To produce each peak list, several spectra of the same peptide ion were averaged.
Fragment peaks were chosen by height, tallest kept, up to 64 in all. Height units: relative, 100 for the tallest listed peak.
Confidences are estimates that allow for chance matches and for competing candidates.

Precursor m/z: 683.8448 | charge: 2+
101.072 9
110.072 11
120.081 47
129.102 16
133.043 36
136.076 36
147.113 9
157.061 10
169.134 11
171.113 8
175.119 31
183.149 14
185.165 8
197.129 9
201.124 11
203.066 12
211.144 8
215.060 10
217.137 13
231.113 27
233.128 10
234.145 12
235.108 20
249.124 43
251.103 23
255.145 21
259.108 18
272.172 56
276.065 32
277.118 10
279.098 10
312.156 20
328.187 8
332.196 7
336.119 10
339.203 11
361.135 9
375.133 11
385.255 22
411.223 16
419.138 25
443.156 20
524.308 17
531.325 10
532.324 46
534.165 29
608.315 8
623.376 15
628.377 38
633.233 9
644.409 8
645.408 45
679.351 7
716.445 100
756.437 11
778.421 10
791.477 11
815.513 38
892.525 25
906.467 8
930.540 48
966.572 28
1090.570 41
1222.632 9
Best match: EFC(+57.02)DVALFIPR
Reliability: confident, 99%
Modifications: carbamidomethylation on C3; Calculated monoisotopic mass: 1365.6751 Da; Cleavages seen: 9 of 10; Residues whose order the peaks leave open: E1-F2
Fragment assignments: imm(F) = 120.081 | imm(C(cam)) = 133.043 | internal-VA = 171.113 | y1 = 175.119 | internal-IP-CO = 183.149 | internal-IP = 211.144 | a2 = 249.124 | y2-NH3 = 255.145 | b2-H2O = 259.108 | y2 = 272.172 | internal-C(+57.02)D = 276.065 | b2 = 277.118 | internal-ALF = 332.196 | internal-C(+57.02)DV = 375.133 | y3 = 385.255 | b3-H2O = 419.138 | y4 = 532.324 | b4-H2O = 534.165 | y5-NH3 = 628.377 | b5-H2O = 633.233 | y5 = 645.408 | y6 = 716.445 | y7 = 815.513 | y8 = 930.540 | y9 = 1090.570

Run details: The sample was taken from Escherichia coli. Fragmentation by HCD.